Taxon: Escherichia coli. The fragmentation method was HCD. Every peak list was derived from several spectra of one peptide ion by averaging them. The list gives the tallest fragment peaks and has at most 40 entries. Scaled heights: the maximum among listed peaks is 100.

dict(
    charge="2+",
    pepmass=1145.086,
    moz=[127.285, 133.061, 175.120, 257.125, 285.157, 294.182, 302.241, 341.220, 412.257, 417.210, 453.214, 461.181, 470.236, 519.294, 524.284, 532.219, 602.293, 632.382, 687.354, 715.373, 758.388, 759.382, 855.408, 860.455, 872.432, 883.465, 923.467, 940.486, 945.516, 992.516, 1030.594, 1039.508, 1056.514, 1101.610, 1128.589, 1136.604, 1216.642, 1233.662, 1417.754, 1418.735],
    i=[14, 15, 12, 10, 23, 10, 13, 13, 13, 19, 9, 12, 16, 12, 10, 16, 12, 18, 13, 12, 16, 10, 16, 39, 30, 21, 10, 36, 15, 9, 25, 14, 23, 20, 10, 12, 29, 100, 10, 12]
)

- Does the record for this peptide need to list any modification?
  Yes. Reportable: oxidation on M7.

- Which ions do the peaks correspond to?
  133.061 y1 +N, 417.210 y4 +QGV, 602.293 y6 +GQ, 715.373 y7 +L, 883.465 y9 +PA, 940.486 y10 +G, 1136.604 y12 +PV, 1233.662 y13 +P, 1417.754 y15 +PS, 341.220 b3 +LQV, 412.257 b4 +A, 687.354 b7 +AGM(+15.99), 758.388 b8 +A, 872.432 b9 +N, 1056.514 b11 +PS, 923.467 y10-NH3, 1216.642 y13-NH3, 855.408 b9-NH3, 992.516 b11-CH4SO, 257.125 int. QQ, 285.157 int. QGV, 294.182 int. PPV, 519.294 int. PPVGPA, 759.382 b8 13C, 1418.735 y15 13C

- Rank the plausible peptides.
  LQVAAGM(+15.99)ANPSPPVGPALGQQGVN
Reliability: 99%

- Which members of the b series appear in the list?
  b3, b4, b7, b8, b9 and b11.

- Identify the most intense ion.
  The peak at m/z 1233.662 is assigned to y13, which represents the last 13 residues (PPVGPALGQQGVN), charge 1+.